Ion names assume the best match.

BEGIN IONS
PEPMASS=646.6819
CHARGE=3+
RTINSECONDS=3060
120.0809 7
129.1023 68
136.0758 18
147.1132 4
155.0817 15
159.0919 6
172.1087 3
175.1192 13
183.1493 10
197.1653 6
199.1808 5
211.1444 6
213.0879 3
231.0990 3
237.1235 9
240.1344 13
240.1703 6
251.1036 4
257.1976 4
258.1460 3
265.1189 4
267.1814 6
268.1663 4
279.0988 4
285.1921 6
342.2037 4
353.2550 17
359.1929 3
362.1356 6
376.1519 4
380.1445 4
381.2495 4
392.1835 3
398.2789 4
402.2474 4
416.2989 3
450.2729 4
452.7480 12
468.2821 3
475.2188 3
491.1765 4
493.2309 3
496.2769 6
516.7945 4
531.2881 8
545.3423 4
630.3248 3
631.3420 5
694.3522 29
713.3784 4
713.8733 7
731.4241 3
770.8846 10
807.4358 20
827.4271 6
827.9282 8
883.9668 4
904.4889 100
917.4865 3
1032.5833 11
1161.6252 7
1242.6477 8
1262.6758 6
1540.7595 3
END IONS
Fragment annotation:
| m/z | ion |
|---|---|
| 175.1192 | y1 +R |
| 402.2474 | y3 +NL |
| 531.2881 | y4 +E |
| 694.3522 | y5 +Y |
| 807.4358 | y6 +L |
| 904.4889 | y7 +P |
| 452.7480 | y7++ |
| 1032.5833 | y8 +K |
| 516.7945 | y8++ |
| 1161.6252 | y9 +E |
| 1262.6758 | y10 +T |
| 713.3784 | y11++ +Y |
| 1540.7595 | y12 +D |
| 770.8846 | y12++ |
| 827.4271 | y13++ +L |
| 883.9668 | y14++ +L |
| 172.1087 | b1 +(carb)-K |
| 285.1921 | b2 +L |
| 398.2789 | b3 +L |
| 267.1814 | b2-H2O |
| 268.1663 | b2-NH3 |
| 381.2495 | b3-NH3 |
| 496.2769 | b4-NH3 |
| 257.1976 | a2 |
| 183.1493 | PL-CO internal |
| 211.1444 | PL internal |
| 213.0879 | TE-H2O internal |
| 231.0990 | TE internal |
| 237.1235 | YT-CO internal |
| 240.1344 | EK-H2O internal |
| 251.1036 | DY-CO internal |
| 258.1460 | EK internal |
| 265.1189 | YT internal |
| 279.0988 | DY internal |
| 342.2037 | LLD internal |
| 359.1929 | TEK internal |
| 362.1356 | DYT-H2O internal |
| 380.1445 | DYT internal |
| 392.1835 | LDY internal |
| 468.2821 | EKPL internal |
| 493.2309 | LDYT internal |
| 136.0758 | imm Y |
| 827.9282 | y13++ iso1 |
Call: (carb)-KLLDYTEKPLYENLR
Chance of being right: 99%
Modifications: carbamylation on the N-terminus | Precursor mass error: -1.0 ppm | Explained intensity: 68% | Bond coverage: 13 of 14 | Protein match: Serine/threonine-protein kinase VRK1 (VRK1, Q99986) | Residues: 307-321 | Protein's organism: Homo sapiens | Precursor neutral mass: 1937.024 Da | Residues whose order the peaks leave open: N13-L14

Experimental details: Sample species: Homo sapiens. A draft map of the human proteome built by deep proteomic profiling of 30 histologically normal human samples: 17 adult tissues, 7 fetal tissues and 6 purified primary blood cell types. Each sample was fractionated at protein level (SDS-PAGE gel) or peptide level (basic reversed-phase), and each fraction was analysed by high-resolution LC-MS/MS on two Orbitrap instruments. Recorded for this sample: clinical group: histologically normal; time: adult; material: natural killer cells; extract: basic reversed-phase peptide fractionation; method: basic reversed-phase fractionation, LTQ Orbitrap Elite; fraction: 03. Dissociation method: HCD.